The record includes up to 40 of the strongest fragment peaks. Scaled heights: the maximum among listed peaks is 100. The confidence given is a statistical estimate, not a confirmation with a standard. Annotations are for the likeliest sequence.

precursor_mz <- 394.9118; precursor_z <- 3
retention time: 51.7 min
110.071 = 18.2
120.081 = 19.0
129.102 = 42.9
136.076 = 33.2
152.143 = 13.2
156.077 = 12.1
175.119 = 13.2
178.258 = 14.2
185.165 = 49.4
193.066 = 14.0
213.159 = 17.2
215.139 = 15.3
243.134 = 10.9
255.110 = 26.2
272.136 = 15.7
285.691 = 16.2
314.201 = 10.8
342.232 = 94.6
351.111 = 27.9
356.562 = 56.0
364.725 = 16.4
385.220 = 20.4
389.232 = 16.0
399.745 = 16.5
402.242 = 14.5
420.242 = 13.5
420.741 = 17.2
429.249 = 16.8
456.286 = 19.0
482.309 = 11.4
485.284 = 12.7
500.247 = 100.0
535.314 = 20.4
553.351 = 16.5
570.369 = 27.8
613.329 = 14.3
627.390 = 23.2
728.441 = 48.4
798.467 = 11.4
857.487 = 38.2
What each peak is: y(1) +R 175.119; y(5) 570.369; y(5)^2 285.691; y(6) +G 627.390; y(6)^2 314.201; y(7) +T 728.441; y(7)^2 364.725; y(8) +E 857.487; y(8)^2 429.249; y(10)^2 +VI 535.314; b(2) +IV 213.159; y(4)-17 456.286; y(5)-17 553.351; y(8)-18^2 420.242; a(2) 185.165; prec-17^3 389.232
Sequences that fit: {"IVIETGPLKGR": "99%"}
PTMs: none; Backbone bonds with an ion: 7 of 10; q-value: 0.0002; Protein: DNA/RNA-binding protein KIN17 (KIN, O60870); Position in protein: 369-379; Species: Homo sapiens; Order taken from the database: P7-G10

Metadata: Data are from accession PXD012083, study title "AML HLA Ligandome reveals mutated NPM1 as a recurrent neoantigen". In terms of species, the sample is from Homo sapiens. Recorded for this sample: clinical group: acute myeloid leukemia; extract: HLA-bound peptides (immunoprecipitation). These peptides were analyzed without prior protease digestion. The spectra were recorded with HCD fragmentation.